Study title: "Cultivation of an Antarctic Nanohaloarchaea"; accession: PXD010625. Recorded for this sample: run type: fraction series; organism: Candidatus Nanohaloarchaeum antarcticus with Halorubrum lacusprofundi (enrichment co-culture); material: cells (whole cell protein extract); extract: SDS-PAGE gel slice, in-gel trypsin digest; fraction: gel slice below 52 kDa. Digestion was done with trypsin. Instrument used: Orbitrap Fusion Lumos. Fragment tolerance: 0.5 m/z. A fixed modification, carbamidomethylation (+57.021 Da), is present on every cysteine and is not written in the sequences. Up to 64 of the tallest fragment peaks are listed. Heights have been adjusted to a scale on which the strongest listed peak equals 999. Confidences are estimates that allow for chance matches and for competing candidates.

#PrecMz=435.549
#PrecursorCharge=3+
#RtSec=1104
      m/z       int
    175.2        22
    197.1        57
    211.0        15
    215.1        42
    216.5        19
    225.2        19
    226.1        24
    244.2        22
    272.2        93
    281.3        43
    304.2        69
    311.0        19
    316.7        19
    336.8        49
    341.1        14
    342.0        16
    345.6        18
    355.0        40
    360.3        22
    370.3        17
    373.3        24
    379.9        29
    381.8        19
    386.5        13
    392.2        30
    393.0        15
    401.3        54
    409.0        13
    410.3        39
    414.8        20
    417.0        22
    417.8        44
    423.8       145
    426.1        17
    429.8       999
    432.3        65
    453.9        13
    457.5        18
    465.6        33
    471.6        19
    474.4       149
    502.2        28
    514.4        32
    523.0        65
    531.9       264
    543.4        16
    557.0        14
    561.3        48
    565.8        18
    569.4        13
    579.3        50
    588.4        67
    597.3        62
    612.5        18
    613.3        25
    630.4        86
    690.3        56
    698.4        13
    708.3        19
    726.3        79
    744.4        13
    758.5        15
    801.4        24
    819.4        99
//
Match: ELDKEEEKER
Probability correct: 99%
Modifications: none | Chemical formula: C53H89N15O23 | Matched intensity: 61% | Order taken from the database: none
Assignments: 175.2 y1; 304.2 y2; 432.3 y3; 561.3 y4; 690.3 y5; 819.4 y6; 410.3 y6(2+); 474.4 y7(2+); 531.9 y8(2+); 588.4 y9(2+); 272.2 y4-H2O(2+); 801.4 y6-H2O; 597.3 b5-H2O; 726.3 b6-H2O; 215.1 a2; 429.8 p-H2O(3+)